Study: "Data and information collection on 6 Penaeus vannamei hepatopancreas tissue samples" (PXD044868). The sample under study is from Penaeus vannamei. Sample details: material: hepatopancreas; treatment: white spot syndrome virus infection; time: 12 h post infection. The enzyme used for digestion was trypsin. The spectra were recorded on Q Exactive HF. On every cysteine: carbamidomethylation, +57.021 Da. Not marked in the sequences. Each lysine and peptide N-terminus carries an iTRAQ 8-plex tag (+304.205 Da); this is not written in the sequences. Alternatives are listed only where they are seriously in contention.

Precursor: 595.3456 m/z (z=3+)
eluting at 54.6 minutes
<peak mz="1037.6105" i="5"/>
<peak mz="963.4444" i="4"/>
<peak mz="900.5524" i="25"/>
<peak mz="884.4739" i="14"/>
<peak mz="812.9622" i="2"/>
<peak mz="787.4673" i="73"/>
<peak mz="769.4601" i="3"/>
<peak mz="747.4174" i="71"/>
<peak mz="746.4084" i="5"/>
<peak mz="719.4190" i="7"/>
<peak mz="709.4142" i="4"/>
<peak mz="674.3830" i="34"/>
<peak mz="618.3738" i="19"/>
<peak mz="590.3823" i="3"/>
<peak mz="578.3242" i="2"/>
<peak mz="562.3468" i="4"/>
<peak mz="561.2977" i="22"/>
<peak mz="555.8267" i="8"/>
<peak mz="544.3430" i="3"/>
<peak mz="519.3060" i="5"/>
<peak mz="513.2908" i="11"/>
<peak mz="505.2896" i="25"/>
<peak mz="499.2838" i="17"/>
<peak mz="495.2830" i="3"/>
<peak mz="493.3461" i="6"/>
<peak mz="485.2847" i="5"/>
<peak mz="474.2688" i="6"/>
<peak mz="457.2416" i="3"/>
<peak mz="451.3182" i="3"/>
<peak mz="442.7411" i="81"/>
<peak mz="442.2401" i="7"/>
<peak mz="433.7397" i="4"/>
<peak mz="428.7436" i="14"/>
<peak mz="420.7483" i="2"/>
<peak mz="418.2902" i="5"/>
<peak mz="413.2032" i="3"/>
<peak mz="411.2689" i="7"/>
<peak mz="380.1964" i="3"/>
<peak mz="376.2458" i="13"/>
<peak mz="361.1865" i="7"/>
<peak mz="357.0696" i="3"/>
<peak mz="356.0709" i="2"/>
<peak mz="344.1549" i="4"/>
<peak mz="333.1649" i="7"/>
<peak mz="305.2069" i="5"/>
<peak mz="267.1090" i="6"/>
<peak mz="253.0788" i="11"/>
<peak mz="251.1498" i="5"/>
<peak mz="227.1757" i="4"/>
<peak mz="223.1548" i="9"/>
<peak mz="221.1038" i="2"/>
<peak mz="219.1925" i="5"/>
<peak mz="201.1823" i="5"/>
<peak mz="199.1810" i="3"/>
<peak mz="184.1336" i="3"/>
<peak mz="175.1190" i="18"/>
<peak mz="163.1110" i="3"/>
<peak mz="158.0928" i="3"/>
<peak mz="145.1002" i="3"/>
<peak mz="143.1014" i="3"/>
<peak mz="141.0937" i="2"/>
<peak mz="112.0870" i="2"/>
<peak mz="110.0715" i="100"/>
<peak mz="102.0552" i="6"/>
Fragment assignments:
mz,ion
175.1190,y1
361.1865,y3
474.2688,y4
561.2977,y5
674.3830,y6
787.4673,y7
900.5524,y8
1037.6105,y9
519.3060,y9++
376.2458,b1
505.2896,b2
618.3738,b3
747.4174,b4
884.4739,b5
442.7411,b5++
499.2838,b6++
555.8267,b7++
158.0928,y1-NH3
344.1549,y3-NH3
457.2416,y4-NH3
769.4601,y7-H2O
433.7397,b5-H2O++
590.3823,a3
719.4190,a4
199.1810,internal-IL-CO
223.1548,internal-HI-CO
227.1757,internal-IL
251.1498,internal-HI
267.1090,internal-EH
102.0552,immonium E
110.0715,immonium H
112.0870,immonium R-NH3
Candidate: AELEHILLSLGER (secure)
PTMs: only the fixed ones
Elemental formula: C72[13C]7H134N21[15N]O24
Intensity explained: 80%
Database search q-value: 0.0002
Organism: Penaeus vannamei
Specificity: one end was not made by the enzyme
Stretches of unproven order: G11-E12